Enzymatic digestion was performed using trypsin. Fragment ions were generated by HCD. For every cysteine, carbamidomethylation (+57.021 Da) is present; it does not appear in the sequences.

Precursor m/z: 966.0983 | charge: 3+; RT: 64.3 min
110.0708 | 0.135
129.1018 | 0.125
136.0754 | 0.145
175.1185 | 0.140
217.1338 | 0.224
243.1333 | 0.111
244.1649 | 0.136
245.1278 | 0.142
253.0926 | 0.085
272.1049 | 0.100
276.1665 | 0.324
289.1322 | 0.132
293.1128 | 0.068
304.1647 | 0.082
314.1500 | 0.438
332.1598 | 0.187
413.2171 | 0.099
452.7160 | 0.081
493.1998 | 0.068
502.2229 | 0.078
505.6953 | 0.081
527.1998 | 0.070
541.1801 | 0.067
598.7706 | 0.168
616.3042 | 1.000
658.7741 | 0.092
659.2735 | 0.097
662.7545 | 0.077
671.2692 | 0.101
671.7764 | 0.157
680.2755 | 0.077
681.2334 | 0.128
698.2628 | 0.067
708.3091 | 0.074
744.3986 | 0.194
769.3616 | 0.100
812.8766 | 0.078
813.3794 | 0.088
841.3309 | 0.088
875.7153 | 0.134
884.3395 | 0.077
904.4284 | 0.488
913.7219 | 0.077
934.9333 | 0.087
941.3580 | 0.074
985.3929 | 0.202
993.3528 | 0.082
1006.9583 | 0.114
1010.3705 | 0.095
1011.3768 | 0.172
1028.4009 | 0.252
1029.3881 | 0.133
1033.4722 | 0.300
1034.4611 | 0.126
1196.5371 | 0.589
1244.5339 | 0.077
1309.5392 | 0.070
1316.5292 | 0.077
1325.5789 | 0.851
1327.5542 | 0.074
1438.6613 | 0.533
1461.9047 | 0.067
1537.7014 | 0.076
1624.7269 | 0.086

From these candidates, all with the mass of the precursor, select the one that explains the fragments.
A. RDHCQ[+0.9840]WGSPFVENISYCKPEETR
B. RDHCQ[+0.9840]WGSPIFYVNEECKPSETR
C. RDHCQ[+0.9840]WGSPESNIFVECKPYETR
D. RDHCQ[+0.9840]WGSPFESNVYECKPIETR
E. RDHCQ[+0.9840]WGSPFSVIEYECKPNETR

Answer: E, RDHCQ[+0.9840]WGSPFSVIEYECKPNETR.

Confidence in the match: secure
Interpreted peaks: {"imm. H": 110.0708, "imm. Y": 136.0754, "y1": 175.1185, "PF-CO internal": 217.1338, "IE internal": 243.1333, "PF internal": 245.1278, "DH internal": 253.0926, "y2": 276.1665, "CK internal": 289.1322, "EY internal": 293.1128, "SPF-H2O internal": 314.1500, "SPF internal": 332.1598, "y7^2+": 452.7160, "y4-NH3": 502.2229, "b8-H2O^2+": 505.6953, "y9^2+": 598.7706, "y5": 616.3042, "b11-H2O^2+": 671.2692, "b11-NH3^2+": 671.7764, "b11^2+": 680.2755, "b5-NH3": 681.2334, "b5": 698.2628, "y6": 744.3986, "y12^2+": 769.3616, "y13^2+": 812.8766, "y13^2+ iso1": 813.3794, "y21^3+": 875.7153, "b6": 884.3395, "y7": 904.4284, "y15^2+": 934.9333, "b7": 941.3580, "y17^2+": 1006.9583, "b8-H2O": 1010.3705, "b8-NH3": 1011.3768, "b8": 1028.4009, "y8": 1033.4722, "y9": 1196.5371, "y20^2+": 1244.5339, "y10": 1325.5789, "y11": 1438.6613, "y12": 1537.7014}